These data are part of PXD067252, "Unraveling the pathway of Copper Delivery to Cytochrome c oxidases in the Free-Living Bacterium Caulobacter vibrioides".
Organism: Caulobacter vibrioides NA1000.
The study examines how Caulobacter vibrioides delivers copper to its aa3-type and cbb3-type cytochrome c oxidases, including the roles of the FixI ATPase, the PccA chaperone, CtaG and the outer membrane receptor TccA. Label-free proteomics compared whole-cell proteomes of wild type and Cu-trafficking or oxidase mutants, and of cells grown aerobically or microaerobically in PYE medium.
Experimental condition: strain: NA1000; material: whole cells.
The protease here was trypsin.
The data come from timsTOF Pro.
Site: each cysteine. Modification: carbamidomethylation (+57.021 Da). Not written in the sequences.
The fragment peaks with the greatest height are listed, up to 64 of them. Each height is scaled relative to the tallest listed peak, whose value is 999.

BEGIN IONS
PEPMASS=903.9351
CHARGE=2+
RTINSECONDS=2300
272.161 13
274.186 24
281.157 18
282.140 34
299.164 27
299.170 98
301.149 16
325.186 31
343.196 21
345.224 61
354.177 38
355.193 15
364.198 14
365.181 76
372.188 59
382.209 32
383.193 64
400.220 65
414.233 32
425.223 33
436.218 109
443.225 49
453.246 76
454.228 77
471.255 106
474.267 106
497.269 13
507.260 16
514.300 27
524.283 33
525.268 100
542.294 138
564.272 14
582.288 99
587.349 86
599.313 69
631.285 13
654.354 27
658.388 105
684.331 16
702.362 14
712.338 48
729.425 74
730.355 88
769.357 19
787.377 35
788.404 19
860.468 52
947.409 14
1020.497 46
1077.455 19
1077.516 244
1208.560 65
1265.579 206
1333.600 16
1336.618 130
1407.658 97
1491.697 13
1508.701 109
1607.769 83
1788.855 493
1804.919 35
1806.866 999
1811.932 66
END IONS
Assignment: QAVTAAGMGCMAALEAVR (almost certain)
Mods: only the fixed ones
Molecular formula: C73H127N23O24S3
Calculated mass: 1805.8586 Da
Precursor error: -1.7 ppm
Matched intensity: 75%
Backbone bonds with an ion: 15 of 17
Protein: Thioredoxin reductase (CCNA_02964, A0A0H3CAF0)
Position in protein: 293-310
Protein's organism: Caulobacter vibrioides
Order not fixed by the main ion series: Q1-A2, V17-R18
Ions assigned: 272.161 internal AVT, 274.186 y2, 281.157 b3-18, 299.170 b3, 301.149 internal TAAG, 343.196 internal AVTA, 345.224 y3, 382.209 b4-18, 383.193 b4-17, 400.220 b4, 453.246 b5-18, 454.228 b5-17, 471.255 b5, 474.267 y4, 514.300 a6, 524.283 b6-18, 525.268 b6-17, 542.294 b6, 582.288 b7-17, 587.349 y5, 599.313 b7, 658.388 y6, 702.362 a8, 712.338 b8-18, 729.425 y7, 730.355 b8, 787.377 b9, 860.468 y8, 947.409 b10, 1020.497 y9, 1077.516 y10, 1208.560 y11, 1265.579 y12, 1333.600 b14, 1336.618 y13, 1407.658 y14, 1508.701 y15, 1607.769 y16, 1806.866 precursor